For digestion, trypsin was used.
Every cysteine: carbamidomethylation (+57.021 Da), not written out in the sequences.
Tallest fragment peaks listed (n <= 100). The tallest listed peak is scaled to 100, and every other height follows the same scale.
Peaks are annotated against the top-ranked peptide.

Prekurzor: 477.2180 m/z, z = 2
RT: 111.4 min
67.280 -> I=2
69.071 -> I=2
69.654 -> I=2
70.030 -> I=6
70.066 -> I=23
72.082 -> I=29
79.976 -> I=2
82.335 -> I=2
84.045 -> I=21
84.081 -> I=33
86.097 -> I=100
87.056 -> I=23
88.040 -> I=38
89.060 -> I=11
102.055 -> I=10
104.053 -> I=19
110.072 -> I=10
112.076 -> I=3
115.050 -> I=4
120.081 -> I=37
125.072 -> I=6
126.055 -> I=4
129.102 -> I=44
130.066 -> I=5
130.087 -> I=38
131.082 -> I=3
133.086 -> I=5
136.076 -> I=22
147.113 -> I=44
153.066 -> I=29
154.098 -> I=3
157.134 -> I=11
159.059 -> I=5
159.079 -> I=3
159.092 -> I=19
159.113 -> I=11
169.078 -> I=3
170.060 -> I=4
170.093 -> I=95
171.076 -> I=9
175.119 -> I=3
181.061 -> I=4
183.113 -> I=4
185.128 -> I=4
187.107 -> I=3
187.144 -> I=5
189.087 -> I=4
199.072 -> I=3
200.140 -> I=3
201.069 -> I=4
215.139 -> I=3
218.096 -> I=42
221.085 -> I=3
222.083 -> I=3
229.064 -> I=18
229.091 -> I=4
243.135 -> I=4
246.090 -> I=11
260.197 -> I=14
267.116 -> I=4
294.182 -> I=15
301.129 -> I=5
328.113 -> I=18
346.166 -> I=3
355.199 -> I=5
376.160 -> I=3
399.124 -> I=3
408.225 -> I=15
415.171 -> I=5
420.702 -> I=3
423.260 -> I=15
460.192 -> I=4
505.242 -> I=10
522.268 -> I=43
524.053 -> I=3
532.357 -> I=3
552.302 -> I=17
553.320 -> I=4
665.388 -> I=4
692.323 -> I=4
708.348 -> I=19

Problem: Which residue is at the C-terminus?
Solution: Lysine (K)

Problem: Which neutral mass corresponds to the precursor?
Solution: Take the m/z, subtract 1.00728, multiply what remains by 2, and you get 952.421 Da.

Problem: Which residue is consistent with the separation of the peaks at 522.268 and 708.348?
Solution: A residue mass of 186.079, that of tryptophan (W), matches the observed gap of 186.080.

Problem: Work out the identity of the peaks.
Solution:
y1 +K	147.113
y2 +F	294.182
y3 +N	408.225
y4 +N	522.268
y5 +W	708.348
b2 +NM	246.090
y1-H2O	129.102
y1-NH3	130.087
y4-NH3	505.242
y5-NH3 2+	346.166
b2-NH3	229.064
a1	87.056
a2	218.096
int(NNF)	376.160
int(WNN)	415.171
K-NH3 immonium	84.081
M immonium	104.053
F immonium	120.081
W immonium	159.092

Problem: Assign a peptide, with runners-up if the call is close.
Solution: {"NMWNNFK": 0.99}

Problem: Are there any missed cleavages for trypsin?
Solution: The peptide contains none.

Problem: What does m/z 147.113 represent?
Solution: m/z 147.113 = y1; the last residue (K), charge 1+.

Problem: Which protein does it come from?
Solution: Cag pathogenicity island protein Cagb (cagb, D3XNT2, Helicobacter pylori), residues 449 to 455; the same sequence is also encoded elsewhere (other genes: 23).

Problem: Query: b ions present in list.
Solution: b2.